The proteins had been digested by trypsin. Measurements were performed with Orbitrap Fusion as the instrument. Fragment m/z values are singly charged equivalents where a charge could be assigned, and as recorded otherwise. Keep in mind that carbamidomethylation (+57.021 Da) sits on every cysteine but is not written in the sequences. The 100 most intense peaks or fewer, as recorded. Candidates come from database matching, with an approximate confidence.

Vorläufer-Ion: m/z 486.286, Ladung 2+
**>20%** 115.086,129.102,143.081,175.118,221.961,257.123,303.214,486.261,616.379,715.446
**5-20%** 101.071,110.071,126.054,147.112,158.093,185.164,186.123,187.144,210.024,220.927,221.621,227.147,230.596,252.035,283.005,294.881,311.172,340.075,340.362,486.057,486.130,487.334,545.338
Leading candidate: AANVALEKR (99%)
Formula: C41H74N14O13
Monoisotopic mass: 970.5560 Da
Share of listed intensity explained: 46%
Bond coverage: 6 of 8
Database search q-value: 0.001
Neutral mass: 970.557 Da
Order taken from the database: L6-E7
Fragment matches:
616.379 y5
175.118 y1
257.123 b3
143.081 b2
115.086 a2
715.446 y6
303.214 y2
545.338 y4
158.093 y1-NH3